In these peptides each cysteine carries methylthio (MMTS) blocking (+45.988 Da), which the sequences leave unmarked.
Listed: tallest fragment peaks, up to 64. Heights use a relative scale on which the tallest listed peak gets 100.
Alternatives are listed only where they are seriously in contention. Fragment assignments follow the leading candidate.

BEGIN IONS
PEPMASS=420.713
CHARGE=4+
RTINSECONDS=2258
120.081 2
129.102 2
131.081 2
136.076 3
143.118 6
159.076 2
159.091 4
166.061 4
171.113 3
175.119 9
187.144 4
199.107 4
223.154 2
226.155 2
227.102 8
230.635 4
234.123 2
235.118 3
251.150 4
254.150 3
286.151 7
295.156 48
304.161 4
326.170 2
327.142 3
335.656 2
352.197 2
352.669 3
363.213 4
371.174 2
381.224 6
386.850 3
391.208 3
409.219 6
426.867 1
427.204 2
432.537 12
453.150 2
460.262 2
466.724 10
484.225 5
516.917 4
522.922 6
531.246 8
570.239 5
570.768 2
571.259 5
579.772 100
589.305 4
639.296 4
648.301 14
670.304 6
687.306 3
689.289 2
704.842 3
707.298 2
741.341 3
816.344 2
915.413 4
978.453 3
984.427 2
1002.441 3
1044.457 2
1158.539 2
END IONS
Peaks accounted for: 131.081 internal GT-CO | 143.118 a2 | 159.076 internal GT | 171.113 b2 | 175.119 y1 | 199.107 internal PE-CO | 223.154 internal IH-CO | 227.102 internal PE | 230.635 y3(2+) | 235.118 internal HP | 251.150 internal IH | 254.150 b3-H2O | 286.151 y2-H2O | 295.156 y4(2+) | 304.161 y2 | 326.170 internal PEV | 352.197 internal TIH | 352.669 y5(2+) | 386.850 y9(3+) | 409.219 internal GTIH | 432.537 y10(3+) | 460.262 y3 | 466.724 y7(2+) | 522.922 y13(3+) | 531.246 y8(2+) | 570.239 internal PEVED | 570.768 y9-H2O(2+) | 571.259 y9-NH3(2+) | 579.772 y9(2+) | 589.305 y4 | 639.296 y10-H2O(2+) | 648.301 y10(2+) | 687.306 y5-NH3 | 704.842 y11(2+) | 816.344 y6-NH3 | 915.413 y7-NH3 | 1044.457 y8-NH3 | 1158.539 y9
Potential peptides: {"LGTIHPEVEDERER": "99%"}
Formula: C70H114N22O26
Protein: MalT-like TPR region domain-containing protein (AXG93_4295s1260, A0A176WC15)
Position in protein: 583-596
Species: Marchantia polymorpha
Precursor neutral mass: 1678.823 Da
Order taken from the database: V8-E9

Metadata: The origin of the sample is Marchantia polymorpha. Digest: trypsin. Fragmentation by HCD; spectra measured on Orbitrap Exploris 480.